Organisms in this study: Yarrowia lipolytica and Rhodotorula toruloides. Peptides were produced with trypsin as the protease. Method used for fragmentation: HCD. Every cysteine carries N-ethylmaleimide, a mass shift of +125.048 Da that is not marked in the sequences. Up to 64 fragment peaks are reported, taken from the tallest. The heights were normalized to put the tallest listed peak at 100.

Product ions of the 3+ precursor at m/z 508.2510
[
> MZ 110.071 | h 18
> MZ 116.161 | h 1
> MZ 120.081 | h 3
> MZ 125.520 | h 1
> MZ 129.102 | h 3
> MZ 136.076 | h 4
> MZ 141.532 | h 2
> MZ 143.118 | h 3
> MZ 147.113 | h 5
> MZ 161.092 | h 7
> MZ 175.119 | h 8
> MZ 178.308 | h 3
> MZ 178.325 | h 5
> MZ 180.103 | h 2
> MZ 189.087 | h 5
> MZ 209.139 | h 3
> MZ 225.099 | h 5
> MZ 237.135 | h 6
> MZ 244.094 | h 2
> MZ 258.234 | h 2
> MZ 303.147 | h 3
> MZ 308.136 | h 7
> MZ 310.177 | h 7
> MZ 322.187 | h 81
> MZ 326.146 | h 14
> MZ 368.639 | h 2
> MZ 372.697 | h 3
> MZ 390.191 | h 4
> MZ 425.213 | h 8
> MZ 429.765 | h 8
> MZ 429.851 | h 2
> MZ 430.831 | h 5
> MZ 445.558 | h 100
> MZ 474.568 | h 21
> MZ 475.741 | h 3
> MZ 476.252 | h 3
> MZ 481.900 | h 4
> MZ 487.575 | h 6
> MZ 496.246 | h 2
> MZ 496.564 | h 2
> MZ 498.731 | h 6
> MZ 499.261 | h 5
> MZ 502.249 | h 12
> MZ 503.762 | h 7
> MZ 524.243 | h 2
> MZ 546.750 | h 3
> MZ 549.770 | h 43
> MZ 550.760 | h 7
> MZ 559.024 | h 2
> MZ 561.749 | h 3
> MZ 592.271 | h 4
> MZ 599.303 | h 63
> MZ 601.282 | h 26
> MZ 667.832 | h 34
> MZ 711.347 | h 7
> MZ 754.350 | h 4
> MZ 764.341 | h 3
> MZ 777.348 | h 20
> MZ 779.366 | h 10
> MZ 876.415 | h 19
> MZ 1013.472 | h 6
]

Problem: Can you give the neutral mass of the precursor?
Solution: With 1.00728 as the proton mass, (m/z − 1.00728) × 3 = 1521.731 Da.

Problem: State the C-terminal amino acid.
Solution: Arginine, written R.

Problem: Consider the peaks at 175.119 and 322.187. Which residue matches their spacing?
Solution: Here the gap is 147.068, a match for phenylalanine (F) with its residue mass of 147.068.

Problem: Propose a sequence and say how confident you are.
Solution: TSHVYRPGTSDFR
Match probability: 99%
Other contenders: none found

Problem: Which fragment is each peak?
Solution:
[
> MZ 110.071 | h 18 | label imm. H
> MZ 116.161 | h 1 | label ?
> MZ 120.081 | h 3 | label imm. F
> MZ 125.520 | h 1 | label ?
> MZ 129.102 | h 3 | label ?
> MZ 136.076 | h 4 | label imm. Y
> MZ 141.532 | h 2 | label ?
> MZ 143.118 | h 3 | label ?
> MZ 147.113 | h 5 | label ?
> MZ 161.092 | h 7 | label a2
> MZ 175.119 | h 8 | label y1
> MZ 178.308 | h 3 | label ?
> MZ 178.325 | h 5 | label ?
> MZ 180.103 | h 2 | label ?
> MZ 189.087 | h 5 | label b2
> MZ 209.139 | h 3 | label int HV-CO
> MZ 225.099 | h 5 | label int SH
> MZ 237.135 | h 6 | label int HV
> MZ 244.094 | h 2 | label ?
> MZ 258.234 | h 2 | label ?
> MZ 303.147 | h 3 | label ?
> MZ 308.136 | h 7 | label b3-H2O
> MZ 310.177 | h 7 | label ?
> MZ 322.187 | h 81 | label y2
> MZ 326.146 | h 14 | label b3
> MZ 368.639 | h 2 | label ?
> MZ 372.697 | h 3 | label b6^2+
> MZ 390.191 | h 4 | label y7^2+
> MZ 425.213 | h 8 | label b4
> MZ 429.765 | h 8 | label ?
> MZ 429.851 | h 2 | label ?
> MZ 430.831 | h 5 | label ?
> MZ 445.558 | h 100 | label y11^3+
> MZ 474.568 | h 21 | label y12^3+
> MZ 475.741 | h 3 | label ?
> MZ 476.252 | h 3 | label ?
> MZ 481.900 | h 4 | label ?
> MZ 487.575 | h 6 | label ?
> MZ 496.246 | h 2 | label ?
> MZ 496.564 | h 2 | label ?
> MZ 498.731 | h 6 | label ?
> MZ 499.261 | h 5 | label ?
> MZ 502.249 | h 12 | label p-H2O^3+
> MZ 503.762 | h 7 | label ?
> MZ 524.243 | h 2 | label y4
> MZ 546.750 | h 3 | label ?
> MZ 549.770 | h 43 | label y9^2+
> MZ 550.760 | h 7 | label ?
> MZ 559.024 | h 2 | label ?
> MZ 561.749 | h 3 | label ?
> MZ 592.271 | h 4 | label b11-H2O^2+
> MZ 599.303 | h 63 | label y10^2+
> MZ 601.282 | h 26 | label b11^2+
> MZ 667.832 | h 34 | label y11^2+
> MZ 711.347 | h 7 | label y12^2+
> MZ 754.350 | h 4 | label ?
> MZ 764.341 | h 3 | label ?
> MZ 777.348 | h 20 | label ?
> MZ 779.366 | h 10 | label y7
> MZ 876.415 | h 19 | label ?
> MZ 1013.472 | h 6 | label ?
]